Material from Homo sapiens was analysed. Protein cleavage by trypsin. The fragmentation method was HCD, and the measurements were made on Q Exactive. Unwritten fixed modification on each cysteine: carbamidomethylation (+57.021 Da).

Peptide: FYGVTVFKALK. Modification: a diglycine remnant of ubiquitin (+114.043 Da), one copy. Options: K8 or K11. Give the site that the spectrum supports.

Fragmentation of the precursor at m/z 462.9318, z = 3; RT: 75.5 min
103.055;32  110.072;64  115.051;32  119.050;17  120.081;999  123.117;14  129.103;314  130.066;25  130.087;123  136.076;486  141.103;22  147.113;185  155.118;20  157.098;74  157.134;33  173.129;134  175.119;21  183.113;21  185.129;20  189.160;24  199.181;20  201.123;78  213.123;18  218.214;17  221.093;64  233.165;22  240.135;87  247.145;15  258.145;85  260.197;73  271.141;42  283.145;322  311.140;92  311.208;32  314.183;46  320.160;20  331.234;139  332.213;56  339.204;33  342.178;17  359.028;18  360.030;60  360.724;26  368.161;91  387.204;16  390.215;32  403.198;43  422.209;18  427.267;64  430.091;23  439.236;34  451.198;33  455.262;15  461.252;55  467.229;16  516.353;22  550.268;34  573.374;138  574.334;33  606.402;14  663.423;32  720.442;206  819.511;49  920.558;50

A fit to y1 at 147.113, y2 at 260.197 and y3 at 331.234 is obtained with K8 and not with K11. The site is K8, and the peptide is written FYGVTVFK[+114.0429]ALK.

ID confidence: 99%
Fragment assignments: 120.081 immonium F, 136.076 immonium Y, 283.145 a2, 129.103 y1-H2O, 720.442 y5, 147.113 y1, 331.234 y3, 573.374 y4, 173.129 int(VT-CO), 130.087 y1-NH3, 311.140 b2, 368.161 b3, 240.135 int(GVT-H2O), 258.145 int(GVT), 201.123 int(VT), 157.098 int(GV), 260.197 y2, 427.267 int(K[+114.0429]AL), 221.093 int(YG), 461.252 int(FK[+114.0429]A), 920.558 y7, 819.511 y6, 314.183 int(K[+114.0429]A), 550.268 b5-H2O, 439.236 a4, 574.334 int(FK[+114.0429]AL), 157.134 int(AL-CO), 390.215 int(FK[+114.0429]), 360.724 y5++, 183.113 int(VT-H2O), 185.129 int(AL), 320.160 int(YGV), 467.229 b4, 247.145 int(VF)